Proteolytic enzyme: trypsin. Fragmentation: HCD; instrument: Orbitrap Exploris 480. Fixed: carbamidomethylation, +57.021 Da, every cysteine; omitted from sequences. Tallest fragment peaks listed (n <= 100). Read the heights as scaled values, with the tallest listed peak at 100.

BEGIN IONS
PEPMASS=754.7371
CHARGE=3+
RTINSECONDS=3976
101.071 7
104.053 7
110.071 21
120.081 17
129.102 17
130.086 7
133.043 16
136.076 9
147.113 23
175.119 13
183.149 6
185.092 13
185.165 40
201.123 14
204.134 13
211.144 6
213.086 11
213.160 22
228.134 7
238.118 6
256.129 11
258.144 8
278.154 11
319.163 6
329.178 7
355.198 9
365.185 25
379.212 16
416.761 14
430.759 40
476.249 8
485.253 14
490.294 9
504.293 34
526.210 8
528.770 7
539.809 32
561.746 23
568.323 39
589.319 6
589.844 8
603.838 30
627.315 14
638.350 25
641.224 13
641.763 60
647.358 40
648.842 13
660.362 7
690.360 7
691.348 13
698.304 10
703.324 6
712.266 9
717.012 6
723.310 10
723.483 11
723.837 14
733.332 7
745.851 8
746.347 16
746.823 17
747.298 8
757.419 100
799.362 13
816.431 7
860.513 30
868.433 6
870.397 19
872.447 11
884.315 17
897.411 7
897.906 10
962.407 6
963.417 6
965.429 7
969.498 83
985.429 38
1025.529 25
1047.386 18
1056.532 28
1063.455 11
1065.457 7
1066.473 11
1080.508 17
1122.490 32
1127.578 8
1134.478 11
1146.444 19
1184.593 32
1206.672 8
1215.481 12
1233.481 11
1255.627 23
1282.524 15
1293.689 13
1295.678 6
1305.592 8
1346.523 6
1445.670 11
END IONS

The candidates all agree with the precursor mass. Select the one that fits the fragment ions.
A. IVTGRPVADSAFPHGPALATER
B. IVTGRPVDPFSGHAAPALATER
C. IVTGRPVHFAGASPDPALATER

(C)

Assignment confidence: 99%
Fragment matches: y1 175.119, y4 476.249, y6 660.362, y7 757.419, y7^2 379.212, y8 872.447, y9 969.498, y9^2 485.253, y10 1056.532, y10^2 528.770, y11 1127.578, y12 1184.593, y13 1255.627, y17^2 868.433, y20^2 1025.529, b2 213.160, b8 860.513, b8^2 430.759, b9^2 504.293, b10^2 539.809, b11^2 568.323, b12 1206.672, b12^2 603.838, b13 1293.689, b13^2 647.358, b13-18^2 638.350, a2 185.165, internal SP 185.092, internal VT 201.123, internal PD 213.086, internal ASP-18 238.118, internal ASP 256.129, internal VTG 258.144, immonium H 110.071, immonium F 120.081